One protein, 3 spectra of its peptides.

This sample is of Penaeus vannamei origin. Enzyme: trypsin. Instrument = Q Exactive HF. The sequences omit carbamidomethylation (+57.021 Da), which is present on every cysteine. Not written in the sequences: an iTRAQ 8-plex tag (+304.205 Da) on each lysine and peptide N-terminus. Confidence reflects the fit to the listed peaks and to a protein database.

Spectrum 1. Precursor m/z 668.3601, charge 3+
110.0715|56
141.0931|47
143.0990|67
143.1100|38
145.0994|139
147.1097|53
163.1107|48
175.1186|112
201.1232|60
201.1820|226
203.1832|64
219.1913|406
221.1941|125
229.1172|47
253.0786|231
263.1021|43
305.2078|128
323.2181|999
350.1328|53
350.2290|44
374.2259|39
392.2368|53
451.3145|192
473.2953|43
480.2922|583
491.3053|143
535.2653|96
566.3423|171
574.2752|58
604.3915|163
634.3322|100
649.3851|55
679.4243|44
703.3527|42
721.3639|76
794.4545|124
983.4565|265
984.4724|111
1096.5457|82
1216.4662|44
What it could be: {"DDVSFDLIDIDK": 0.99}
Explained peaks:
mz,ion
451.3145,y(1)
566.3423,y(2)
679.4243,y(3)
794.4545,y(4)
535.2653,b(2)
634.3322,b(3)
721.3639,b(4)
983.4565,b(6)
1096.5457,b(7)
703.3527,b(4)-H2O
350.1328,internal-SFD

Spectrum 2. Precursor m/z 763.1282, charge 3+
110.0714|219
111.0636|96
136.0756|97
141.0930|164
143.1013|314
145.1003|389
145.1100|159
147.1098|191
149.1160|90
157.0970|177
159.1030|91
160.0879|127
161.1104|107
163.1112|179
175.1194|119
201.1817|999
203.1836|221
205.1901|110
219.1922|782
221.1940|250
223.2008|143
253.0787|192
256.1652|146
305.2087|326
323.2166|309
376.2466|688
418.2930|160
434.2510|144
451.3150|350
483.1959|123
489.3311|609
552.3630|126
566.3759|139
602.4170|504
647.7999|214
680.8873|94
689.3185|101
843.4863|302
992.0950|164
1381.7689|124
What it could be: {"AIIPVENDKFTK": 0.99}
Explained peaks:
mz,ion
451.3150,y(1)
552.3630,y(2)
566.3759,y(4) 2+
843.4863,y(9) 2+
376.2466,b(1)
489.3311,b(2)
602.4170,b(3)
305.2087,intact tag

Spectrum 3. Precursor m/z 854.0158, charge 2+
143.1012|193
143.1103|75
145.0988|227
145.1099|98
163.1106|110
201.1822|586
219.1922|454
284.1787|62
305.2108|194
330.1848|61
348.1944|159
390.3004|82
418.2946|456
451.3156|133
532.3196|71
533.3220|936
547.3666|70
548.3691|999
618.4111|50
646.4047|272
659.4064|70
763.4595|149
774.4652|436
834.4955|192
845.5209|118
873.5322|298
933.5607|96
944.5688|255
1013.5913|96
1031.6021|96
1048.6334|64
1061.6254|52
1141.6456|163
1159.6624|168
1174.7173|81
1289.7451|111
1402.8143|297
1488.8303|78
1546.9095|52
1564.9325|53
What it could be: {"LDIQVASQPK": 0.99}
Explained peaks:
mz,ion
451.3156,y(1)
548.3691,y(2)
763.4595,y(4)
834.4955,y(5)
933.5607,y(6)
1061.6254,y(7)
1174.7173,y(8)
1289.7451,y(9)
418.2946,b(1)
533.3220,b(2)
646.4047,b(3)
774.4652,b(4)
873.5322,b(5)
944.5688,b(6)
1031.6021,b(7)
1159.6624,b(8)
659.4064,y(3)-NH3
1013.5913,b(7)-H2O
1141.6456,b(8)-H2O
390.3004,a(1)
618.4111,a(3)
305.2108,intact tag

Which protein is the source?
Putative hemocyte protein-glutamine gamma-glutamyltransferase (C7M84_020447, A0A3R7PCW4).

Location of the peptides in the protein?
AIIPVENDKFTK (154-165), DDVSFDLIDIDK (573-584), LDIQVASQPK (690-699).

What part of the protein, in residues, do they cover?
That is 34 of 749 residues, so 5%.